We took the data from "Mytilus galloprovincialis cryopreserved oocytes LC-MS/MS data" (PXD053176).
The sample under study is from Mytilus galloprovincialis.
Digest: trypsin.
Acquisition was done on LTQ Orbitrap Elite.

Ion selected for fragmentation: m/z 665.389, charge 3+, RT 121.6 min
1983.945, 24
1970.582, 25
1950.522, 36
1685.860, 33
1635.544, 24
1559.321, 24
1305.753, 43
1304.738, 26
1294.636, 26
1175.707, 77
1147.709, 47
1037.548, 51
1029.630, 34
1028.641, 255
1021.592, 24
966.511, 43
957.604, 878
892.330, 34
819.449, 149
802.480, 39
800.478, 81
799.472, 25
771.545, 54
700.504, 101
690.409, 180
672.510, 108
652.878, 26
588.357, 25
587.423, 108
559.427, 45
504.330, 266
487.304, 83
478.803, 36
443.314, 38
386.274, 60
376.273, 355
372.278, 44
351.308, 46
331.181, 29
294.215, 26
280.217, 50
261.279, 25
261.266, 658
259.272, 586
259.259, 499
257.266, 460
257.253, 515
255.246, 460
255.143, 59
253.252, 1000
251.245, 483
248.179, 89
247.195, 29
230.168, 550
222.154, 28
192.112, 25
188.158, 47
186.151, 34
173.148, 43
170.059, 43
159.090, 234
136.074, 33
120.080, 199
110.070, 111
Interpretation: [+229.1629]-K[+229.1629]LAADAFEWQK[+229.1629] (confident, 99%)
Molecular formula: C85[13C]12H151N18[15N]3O23; Matched intensity: 40%; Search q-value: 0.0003; From protein: non-specific serine/threonine protein kinase (MGAL_10B014120, A0A8B6FHR9); Position in protein: 232-242; Taxon: Mytilus galloprovincialis; Observed mass: 1993.145 Da
Identified fragments: imm F 120.080; imm W 159.090; cleaved tag 230.168; b1++ 294.215; y1 376.273; b3++ 386.274; y2-NH3 487.304; y2 504.330; a1 559.427; b1 587.423; b7++ 588.357; b8++ 652.878; a2 672.510; y3 690.409; b2 700.504; b3 771.545; y4 819.449; b5 957.604; y5 966.511; b6 1028.641; y6 1037.548; a7 1147.709; b7 1175.707; b8 1304.738